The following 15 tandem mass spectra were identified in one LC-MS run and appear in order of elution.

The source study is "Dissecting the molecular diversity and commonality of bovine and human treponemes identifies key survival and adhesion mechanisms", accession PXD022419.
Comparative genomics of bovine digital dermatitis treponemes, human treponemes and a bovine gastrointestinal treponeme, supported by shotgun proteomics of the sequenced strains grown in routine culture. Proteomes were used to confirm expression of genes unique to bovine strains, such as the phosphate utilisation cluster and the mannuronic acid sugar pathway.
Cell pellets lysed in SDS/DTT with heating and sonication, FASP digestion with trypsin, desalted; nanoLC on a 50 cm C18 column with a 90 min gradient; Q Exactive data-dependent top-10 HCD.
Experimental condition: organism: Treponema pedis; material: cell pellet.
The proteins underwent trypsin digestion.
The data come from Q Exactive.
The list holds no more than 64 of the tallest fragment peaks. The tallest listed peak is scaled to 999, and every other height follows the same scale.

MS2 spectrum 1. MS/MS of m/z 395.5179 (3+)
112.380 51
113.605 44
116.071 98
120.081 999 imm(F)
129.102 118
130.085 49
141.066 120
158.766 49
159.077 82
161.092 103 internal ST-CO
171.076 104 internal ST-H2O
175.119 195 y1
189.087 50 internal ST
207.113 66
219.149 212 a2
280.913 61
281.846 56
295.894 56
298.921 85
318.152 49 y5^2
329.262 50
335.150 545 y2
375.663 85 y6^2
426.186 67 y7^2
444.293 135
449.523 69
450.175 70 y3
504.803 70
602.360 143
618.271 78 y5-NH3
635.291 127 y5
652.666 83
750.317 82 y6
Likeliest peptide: VFSTDGKDC[+57.0215]R [near certain]
Chemical formula: C48H77N15O18S | Explained intensity: 65% | Order taken from the database: V1-S3, G6-K7

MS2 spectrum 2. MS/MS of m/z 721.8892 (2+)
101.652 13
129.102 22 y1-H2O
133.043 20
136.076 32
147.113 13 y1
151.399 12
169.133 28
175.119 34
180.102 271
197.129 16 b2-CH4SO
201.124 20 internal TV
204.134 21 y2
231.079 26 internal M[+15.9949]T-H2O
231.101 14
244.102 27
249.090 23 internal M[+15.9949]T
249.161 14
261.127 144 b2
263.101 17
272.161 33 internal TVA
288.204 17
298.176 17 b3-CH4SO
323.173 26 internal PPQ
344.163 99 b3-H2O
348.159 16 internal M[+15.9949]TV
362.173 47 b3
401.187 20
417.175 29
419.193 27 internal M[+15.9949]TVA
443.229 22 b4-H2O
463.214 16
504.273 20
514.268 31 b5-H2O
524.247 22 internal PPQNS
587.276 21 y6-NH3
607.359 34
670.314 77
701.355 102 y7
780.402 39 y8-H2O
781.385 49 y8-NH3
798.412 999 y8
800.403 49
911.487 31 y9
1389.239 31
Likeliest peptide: LM[+15.9949]TVAIPPQNSAGK [near certain]
Chemical formula: C62H107N17O20S | Explained intensity: 71% | Order taken from the database: L1-M2, V4-A5, P8-A12

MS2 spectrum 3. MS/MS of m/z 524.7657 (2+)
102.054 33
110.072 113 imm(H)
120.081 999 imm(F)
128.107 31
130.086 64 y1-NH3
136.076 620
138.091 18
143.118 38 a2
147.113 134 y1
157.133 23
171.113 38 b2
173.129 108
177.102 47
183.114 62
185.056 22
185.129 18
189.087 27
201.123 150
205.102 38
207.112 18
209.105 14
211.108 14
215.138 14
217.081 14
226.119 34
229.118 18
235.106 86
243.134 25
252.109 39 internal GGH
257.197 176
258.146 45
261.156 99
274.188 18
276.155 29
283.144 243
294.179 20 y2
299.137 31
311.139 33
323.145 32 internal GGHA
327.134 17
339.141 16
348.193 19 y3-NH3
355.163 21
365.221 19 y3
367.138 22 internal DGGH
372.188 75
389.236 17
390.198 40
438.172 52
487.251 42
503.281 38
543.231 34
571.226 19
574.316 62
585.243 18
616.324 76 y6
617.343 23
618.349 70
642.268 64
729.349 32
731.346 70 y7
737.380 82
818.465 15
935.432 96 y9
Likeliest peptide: LGFDGGHAFK [near certain]
Chemical formula: C49H69N13O13 | Explained intensity: 38% | Order taken from the database: G5-H7

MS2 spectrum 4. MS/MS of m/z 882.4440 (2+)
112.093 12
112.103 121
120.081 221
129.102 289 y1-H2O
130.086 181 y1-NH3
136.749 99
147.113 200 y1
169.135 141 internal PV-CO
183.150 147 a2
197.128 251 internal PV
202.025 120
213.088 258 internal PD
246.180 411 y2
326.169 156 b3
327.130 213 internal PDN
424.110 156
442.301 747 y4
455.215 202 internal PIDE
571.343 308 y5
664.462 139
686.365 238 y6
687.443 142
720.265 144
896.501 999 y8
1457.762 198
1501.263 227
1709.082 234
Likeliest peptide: IPDNEGNQPIDEPVVK [very likely]
Chemical formula: C76H122N20O28 | Explained intensity: 72% | Order taken from the database: I1-D3, N4-Q8, P9-I10, P13-V14

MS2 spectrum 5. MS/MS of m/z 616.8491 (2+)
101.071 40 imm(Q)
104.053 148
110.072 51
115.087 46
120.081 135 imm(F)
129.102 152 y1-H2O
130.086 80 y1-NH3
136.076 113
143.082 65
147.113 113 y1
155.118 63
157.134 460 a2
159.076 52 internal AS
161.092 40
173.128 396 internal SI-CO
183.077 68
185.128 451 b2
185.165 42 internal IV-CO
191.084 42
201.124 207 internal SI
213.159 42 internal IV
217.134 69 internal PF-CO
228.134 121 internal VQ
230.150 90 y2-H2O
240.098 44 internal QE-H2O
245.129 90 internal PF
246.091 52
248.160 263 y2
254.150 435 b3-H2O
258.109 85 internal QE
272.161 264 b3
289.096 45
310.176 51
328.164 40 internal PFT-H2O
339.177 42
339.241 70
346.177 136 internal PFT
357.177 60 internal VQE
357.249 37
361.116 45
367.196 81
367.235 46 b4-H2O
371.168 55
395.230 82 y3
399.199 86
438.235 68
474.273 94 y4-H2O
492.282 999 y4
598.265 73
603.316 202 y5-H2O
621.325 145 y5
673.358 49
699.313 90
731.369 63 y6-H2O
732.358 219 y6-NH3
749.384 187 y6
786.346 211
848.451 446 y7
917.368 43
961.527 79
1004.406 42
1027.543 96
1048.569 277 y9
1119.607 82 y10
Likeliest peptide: IASIVQEPFTK [near certain]
Chemical formula: C57H93N13O17 | Explained intensity: 77% | Order taken from the database: none
Likely interfering peptide: AQNMDALTSMSTC[+57.0215]AGYK (3+, m/z 616.94): 310.176 y2; 367.196 y3; 438.235 y4; 598.265 y5; 699.313 y6; 786.346 y7

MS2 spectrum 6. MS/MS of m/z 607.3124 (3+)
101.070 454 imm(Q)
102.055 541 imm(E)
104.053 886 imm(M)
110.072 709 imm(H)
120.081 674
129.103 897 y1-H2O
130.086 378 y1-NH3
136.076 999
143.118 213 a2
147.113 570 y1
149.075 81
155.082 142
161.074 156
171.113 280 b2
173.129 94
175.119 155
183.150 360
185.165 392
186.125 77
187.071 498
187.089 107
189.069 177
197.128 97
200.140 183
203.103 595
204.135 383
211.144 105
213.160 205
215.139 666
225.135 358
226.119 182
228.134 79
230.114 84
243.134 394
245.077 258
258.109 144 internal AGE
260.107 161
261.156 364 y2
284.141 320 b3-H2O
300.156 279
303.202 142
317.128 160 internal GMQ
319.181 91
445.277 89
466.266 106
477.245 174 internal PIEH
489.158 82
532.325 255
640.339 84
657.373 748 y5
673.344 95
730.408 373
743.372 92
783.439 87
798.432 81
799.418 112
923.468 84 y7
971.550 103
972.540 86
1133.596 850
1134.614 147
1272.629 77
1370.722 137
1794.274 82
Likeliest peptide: IGMQAGEPIEHPWINK [very likely]
Chemical formula: C82H126N22O23S | Explained intensity: 38% | Order taken from the database: I1-G2, M3-I9, E10-H11, P12-I14
Likely interfering peptide: LEGALGIDNIAK (2+, m/z 607.34): 243.134 b2; 300.156 b3; 445.277 y4; 730.408 y7; 971.550 y10

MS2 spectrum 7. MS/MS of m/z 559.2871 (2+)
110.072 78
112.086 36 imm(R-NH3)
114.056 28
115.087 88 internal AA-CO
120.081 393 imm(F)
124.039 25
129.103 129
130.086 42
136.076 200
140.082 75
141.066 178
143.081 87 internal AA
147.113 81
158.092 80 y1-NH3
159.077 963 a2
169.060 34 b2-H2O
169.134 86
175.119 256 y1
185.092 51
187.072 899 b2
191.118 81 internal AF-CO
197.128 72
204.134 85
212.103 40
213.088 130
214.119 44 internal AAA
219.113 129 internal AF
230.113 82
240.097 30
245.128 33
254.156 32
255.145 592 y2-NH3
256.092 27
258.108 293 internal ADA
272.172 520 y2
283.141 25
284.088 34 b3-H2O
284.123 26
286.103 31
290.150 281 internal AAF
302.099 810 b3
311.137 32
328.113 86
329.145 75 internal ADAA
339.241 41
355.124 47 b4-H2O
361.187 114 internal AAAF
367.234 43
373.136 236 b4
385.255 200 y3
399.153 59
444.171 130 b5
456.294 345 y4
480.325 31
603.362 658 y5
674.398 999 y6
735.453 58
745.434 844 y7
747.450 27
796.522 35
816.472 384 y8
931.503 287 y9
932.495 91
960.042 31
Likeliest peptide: DADAAAFAIPR [near certain]
Chemical formula: C49H76N14O16 | Explained intensity: 82% | Order taken from the database: D1-A2

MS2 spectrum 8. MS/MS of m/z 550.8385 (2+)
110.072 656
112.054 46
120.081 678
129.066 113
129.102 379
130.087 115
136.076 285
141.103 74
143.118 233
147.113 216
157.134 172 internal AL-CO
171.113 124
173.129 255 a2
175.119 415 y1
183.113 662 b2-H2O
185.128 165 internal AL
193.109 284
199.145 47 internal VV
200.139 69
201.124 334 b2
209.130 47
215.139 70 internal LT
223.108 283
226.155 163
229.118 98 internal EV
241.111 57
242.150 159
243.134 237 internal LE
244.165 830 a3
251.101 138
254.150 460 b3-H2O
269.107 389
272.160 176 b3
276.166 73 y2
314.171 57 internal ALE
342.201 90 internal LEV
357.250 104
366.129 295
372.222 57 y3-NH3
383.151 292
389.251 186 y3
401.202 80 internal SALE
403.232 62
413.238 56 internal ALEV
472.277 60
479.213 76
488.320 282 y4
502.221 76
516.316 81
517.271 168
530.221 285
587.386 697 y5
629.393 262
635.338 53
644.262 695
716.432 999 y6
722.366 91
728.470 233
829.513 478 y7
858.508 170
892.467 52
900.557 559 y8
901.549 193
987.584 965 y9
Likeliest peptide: ISALEVVLTR [near certain]
Chemical formula: C49H89N13O15 | Explained intensity: 52% | Order taken from the database: none
Likely interfering peptide: HMGGFNIGLSYDLPK (3+, m/z 550.28): 147.113 y1; 269.107 b2; 357.250 y3; 383.151 b4; 472.277 y4; 530.221 b5; 635.338 y5; 644.262 b6

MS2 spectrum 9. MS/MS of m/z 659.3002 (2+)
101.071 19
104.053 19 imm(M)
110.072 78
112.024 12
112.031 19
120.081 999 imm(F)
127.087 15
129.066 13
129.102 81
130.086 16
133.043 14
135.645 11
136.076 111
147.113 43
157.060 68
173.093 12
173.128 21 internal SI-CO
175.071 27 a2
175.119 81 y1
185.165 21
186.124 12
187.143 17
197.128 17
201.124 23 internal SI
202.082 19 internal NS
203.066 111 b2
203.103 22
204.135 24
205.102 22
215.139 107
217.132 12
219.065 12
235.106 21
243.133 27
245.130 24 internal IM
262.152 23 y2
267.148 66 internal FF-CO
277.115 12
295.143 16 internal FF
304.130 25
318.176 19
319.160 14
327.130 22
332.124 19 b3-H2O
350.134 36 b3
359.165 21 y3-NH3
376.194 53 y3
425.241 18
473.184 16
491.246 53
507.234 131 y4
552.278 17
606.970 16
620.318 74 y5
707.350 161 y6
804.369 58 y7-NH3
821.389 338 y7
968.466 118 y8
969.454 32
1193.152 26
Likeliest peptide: SDFFNSIMNSR [near certain]
Chemical formula: C56H84N16O19S | Explained intensity: 69% | Order taken from the database: S1-D2

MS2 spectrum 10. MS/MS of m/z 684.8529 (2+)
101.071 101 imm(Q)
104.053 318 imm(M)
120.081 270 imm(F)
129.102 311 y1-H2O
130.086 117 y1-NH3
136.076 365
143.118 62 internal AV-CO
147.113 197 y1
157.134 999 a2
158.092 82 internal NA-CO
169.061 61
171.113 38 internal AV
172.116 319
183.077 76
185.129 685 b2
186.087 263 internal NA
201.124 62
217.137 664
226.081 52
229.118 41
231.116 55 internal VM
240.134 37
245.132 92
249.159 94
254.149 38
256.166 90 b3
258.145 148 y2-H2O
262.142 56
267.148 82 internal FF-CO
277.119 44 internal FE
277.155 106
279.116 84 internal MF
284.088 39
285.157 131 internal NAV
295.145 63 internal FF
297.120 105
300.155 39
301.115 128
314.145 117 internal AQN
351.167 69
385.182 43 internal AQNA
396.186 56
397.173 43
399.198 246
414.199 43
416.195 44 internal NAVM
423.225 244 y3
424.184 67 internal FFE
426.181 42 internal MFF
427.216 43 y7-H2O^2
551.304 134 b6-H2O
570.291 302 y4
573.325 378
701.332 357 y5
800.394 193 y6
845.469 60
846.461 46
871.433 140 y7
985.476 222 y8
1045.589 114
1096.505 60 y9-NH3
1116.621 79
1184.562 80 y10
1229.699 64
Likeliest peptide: ALAQNAVMFFEK [near certain]
Chemical formula: C63H97N15O17S | Explained intensity: 64% | Order taken from the database: A1-L2, F10-E11
Likely interfering peptide: MLNADLYLASLGSKPTLDK (3+, m/z 684.03): 245.132 b2; 262.142 y2; 573.325 y5; 845.469 y8; 1045.589 y10; 1116.621 y11

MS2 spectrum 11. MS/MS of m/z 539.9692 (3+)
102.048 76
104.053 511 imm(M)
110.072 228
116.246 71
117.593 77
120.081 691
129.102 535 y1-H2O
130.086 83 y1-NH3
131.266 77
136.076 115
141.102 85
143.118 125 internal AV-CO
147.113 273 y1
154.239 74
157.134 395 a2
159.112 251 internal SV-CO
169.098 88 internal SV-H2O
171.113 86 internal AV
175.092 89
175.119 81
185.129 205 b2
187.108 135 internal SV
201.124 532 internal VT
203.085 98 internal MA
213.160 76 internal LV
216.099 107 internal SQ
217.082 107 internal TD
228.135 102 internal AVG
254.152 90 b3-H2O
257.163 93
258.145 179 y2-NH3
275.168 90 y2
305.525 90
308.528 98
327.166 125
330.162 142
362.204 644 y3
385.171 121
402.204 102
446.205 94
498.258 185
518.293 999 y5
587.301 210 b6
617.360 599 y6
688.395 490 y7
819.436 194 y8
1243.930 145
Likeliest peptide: LASVTDLVMAVGVSQK [near certain]
Chemical formula: C70H124N18O23S | Explained intensity: 72% | Order taken from the database: L1-A2, S3-D6, L7-V8, G12-V13

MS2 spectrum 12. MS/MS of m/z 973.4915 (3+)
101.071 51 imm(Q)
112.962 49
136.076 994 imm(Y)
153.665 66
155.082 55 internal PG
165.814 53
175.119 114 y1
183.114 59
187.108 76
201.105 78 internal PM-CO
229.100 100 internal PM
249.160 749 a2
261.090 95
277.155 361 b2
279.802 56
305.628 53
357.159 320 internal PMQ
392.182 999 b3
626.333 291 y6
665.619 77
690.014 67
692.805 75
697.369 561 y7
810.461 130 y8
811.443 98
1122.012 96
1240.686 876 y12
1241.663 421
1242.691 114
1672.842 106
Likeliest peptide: YIDVPMQLGMVTSNEPGLYIAGSHGIR [very likely]
Chemical formula: C129H204N34O39S2 | Explained intensity: 78% | Order taken from the database: Y1-I2, V4-E15, P16-Y19, G22-I26

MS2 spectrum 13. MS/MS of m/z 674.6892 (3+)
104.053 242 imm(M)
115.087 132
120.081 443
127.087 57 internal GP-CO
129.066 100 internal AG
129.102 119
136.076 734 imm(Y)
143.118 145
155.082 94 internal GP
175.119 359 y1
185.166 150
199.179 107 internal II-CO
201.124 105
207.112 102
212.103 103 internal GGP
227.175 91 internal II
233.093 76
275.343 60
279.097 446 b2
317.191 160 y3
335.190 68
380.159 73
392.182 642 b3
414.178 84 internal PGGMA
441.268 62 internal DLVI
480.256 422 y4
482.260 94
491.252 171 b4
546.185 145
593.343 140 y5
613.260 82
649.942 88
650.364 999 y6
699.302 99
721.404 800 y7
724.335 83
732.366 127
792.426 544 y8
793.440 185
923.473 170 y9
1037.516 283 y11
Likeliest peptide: YDLVIIGGGPGGMAAGIYAAR [near certain]
Chemical formula: C91H144N24O26S | Explained intensity: 74% | Order taken from the database: Y1-D2, I5-P10

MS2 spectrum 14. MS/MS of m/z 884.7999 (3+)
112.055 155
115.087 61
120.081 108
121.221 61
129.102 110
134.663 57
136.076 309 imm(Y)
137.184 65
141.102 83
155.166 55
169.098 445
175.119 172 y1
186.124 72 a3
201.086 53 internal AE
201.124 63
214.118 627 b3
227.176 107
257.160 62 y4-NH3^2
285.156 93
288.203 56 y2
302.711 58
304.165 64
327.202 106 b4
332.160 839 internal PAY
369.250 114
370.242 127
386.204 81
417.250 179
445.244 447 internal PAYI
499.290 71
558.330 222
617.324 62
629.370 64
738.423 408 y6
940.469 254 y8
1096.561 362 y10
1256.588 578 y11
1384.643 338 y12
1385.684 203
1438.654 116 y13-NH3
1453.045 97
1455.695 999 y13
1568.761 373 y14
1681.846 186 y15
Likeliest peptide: GGVLAEPAYILLAQC[+57.0215]GVSDAHEIIR [near certain]
Chemical formula: C117H190N32O36S | Explained intensity: 69% | Order taken from the database: G1-V3, A5-I10, G16-V17, S18-D19, A20-I23

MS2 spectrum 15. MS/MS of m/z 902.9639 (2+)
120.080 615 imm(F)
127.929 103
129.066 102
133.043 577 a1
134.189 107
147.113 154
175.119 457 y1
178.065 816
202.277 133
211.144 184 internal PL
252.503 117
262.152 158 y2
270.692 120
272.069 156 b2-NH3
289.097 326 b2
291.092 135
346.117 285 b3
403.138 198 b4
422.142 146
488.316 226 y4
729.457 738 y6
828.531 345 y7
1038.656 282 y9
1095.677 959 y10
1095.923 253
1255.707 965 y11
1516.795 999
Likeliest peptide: C[+57.0215]QGGFC[+57.0215]GPLVLQILSR [near certain]
Chemical formula: C78H129N23O22S2 | Explained intensity: 67% | Order taken from the database: C1-Q2, P8-L9, L11-Q12